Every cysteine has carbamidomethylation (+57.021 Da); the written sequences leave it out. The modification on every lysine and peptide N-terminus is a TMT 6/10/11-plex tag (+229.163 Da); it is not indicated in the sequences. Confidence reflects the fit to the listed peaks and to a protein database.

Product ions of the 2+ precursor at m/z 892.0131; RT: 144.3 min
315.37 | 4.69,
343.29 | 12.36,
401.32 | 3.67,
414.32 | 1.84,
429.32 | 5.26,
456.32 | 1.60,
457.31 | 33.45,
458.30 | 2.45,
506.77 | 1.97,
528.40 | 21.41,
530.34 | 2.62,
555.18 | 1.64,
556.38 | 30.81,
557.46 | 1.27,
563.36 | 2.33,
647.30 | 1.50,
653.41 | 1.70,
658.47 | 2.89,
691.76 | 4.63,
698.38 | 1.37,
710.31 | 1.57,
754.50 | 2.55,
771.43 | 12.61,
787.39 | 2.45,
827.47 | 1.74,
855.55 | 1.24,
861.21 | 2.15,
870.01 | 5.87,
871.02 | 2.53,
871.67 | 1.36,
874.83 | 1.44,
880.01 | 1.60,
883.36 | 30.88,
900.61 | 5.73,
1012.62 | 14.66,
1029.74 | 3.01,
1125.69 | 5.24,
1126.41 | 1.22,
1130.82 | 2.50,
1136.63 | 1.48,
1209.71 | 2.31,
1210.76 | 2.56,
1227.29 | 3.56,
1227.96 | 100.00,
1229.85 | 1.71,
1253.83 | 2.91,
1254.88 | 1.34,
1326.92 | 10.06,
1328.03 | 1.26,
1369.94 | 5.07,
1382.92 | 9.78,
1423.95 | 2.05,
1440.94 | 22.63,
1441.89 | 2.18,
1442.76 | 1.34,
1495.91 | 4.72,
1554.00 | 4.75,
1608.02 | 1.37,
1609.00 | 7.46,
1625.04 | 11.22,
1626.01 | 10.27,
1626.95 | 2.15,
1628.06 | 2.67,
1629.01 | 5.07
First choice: LNVPTEELQELLR
How sure: 0.99
Not ruled out: n/a
PTMs: only the fixed ones
Elemental formula: C76[13C]4H136N19[15N]O25
Theoretical neutral mass: 1782.0090 Da
Precursor mass error: +1.5 ppm
Bonds covered: 12 of 12
Protein match: GDP-Man:Man(3)GlcNAc(2)-PP-Dol alpha-1,2-mannosyltransferase (PAPYR_5396, A0ABQ8UI24)
Protein positions: 408-420
Order taken from the database: none
Interpreted peaks:
315.37 | 4.69 (a(1)),
343.29 | 12.36 (b(1)),
401.32 | 3.67 (y(3)),
414.32 | 1.84 (n/a),
429.32 | 5.26 (a(2)),
456.32 | 1.60 (n/a),
457.31 | 33.45 (b(2)),
458.30 | 2.45 (b(2) iso1),
506.77 | 1.97 (n/a),
528.40 | 21.41 (a(3)),
530.34 | 2.62 (y(4)),
555.18 | 1.64 (n/a),
556.38 | 30.81 (b(3)),
557.46 | 1.27 (b(3) iso1),
563.36 | 2.33 (n/a),
647.30 | 1.50 (n/a),
653.41 | 1.70 (n/a),
658.47 | 2.89 (y(5)),
691.76 | 4.63 (n/a),
698.38 | 1.37 (n/a),
710.31 | 1.57 (n/a),
754.50 | 2.55 (n/a),
771.43 | 12.61 (y(6)),
787.39 | 2.45 (n/a),
827.47 | 1.74 (n/a),
855.55 | 1.24 (n/a),
861.21 | 2.15 (n/a),
870.01 | 5.87 (n/a),
871.02 | 2.53 (n/a),
871.67 | 1.36 (n/a),
874.83 | 1.44 (n/a),
880.01 | 1.60 (n/a),
883.36 | 30.88 (p-H2O^2),
900.61 | 5.73 (y(7)),
1012.62 | 14.66 (b(7)),
1029.74 | 3.01 (y(8)),
1125.69 | 5.24 (b(8)),
1126.41 | 1.22 (n/a),
1130.82 | 2.50 (y(9)),
1136.63 | 1.48 (n/a),
1209.71 | 2.31 (y(10)-H2O),
1210.76 | 2.56 (y(10)-NH3),
1227.29 | 3.56 (n/a),
1227.96 | 100.00 (y(10)),
1229.85 | 1.71 (n/a),
1253.83 | 2.91 (b(9)),
1254.88 | 1.34 (b(9) iso1),
1326.92 | 10.06 (y(11)),
1328.03 | 1.26 (y(11) iso1),
1369.94 | 5.07 (n/a),
1382.92 | 9.78 (b(10)),
1423.95 | 2.05 (y(12)-NH3),
1440.94 | 22.63 (y(12)),
1441.89 | 2.18 (y(12) iso1),
1442.76 | 1.34 (n/a),
1495.91 | 4.72 (b(11)),
1554.00 | 4.75 (n/a),
1608.02 | 1.37 (n/a),
1609.00 | 7.46 (b(12)),
1625.04 | 11.22 (n/a),
1626.01 | 10.27 (n/a),
1626.95 | 2.15 (n/a),
1628.06 | 2.67 (n/a),
1629.01 | 5.07 (n/a)

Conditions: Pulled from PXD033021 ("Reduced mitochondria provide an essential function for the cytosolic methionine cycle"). The sample is from Paratrimastix pyriformis. The sample: material: cells; tmt channels: differential centrifugation subcellular fractions (LOPIT). Cleavage enzyme: trypsin. Which instrument and fragmentation? Orbitrap Fusion and CID. Fragment tolerance: 0.5 m/z.